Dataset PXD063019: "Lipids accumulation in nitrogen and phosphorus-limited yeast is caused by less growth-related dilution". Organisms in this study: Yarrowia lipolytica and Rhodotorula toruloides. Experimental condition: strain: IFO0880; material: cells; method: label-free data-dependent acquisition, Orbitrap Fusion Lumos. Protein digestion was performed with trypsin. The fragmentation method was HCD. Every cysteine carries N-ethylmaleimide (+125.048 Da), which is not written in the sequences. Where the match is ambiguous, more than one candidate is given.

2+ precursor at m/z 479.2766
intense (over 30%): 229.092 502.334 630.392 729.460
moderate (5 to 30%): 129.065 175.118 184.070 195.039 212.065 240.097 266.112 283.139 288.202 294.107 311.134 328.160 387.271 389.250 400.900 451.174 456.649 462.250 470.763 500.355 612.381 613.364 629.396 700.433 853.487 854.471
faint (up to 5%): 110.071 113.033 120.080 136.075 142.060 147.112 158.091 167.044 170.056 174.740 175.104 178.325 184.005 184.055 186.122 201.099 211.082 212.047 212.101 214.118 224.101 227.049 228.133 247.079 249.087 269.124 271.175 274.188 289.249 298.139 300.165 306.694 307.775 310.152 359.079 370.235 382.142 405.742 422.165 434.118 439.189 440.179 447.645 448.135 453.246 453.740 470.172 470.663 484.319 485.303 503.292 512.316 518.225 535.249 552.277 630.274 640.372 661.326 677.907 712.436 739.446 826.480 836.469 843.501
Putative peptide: NNVQLTIR - 99%
Modifications: none
Chemical formula: C40H72N14O13
Calculated monoisotopic mass: 956.5403 Da
Precursor error: -1.8 ppm
Explained intensity: 60%
Cleavages seen: 7 of 7
Order not shown by the fragments: none
Peaks accounted for: 630.392: y5 | 729.460: y6 | 229.092: b2 | 502.334: y4 | 389.250: y3 | 328.160: b3 | 212.065: b2-NH3 | 311.134: b3-NH3 | 175.118: y1 | 613.364: y5-NH3 | 288.202: y2 | 612.381: y5-H2O | 470.763: precursor-NH3++ | 186.122: NV-CO internal | 843.501: y7 | 826.480: y7-NH3 | 228.133: VQ internal | 439.189: b4-NH3 | 271.175: y2-NH3 | 552.277: b5-NH3 | 201.099: a2 | 306.694: y5-H2O++ | 712.436: y6-NH3 | 300.165: a3 | 484.319: y4-H2O | 310.152: b3-H2O | 485.303: y4-NH3 | 214.118: NV internal | 211.082: b2-H2O | 158.091: y1-NH3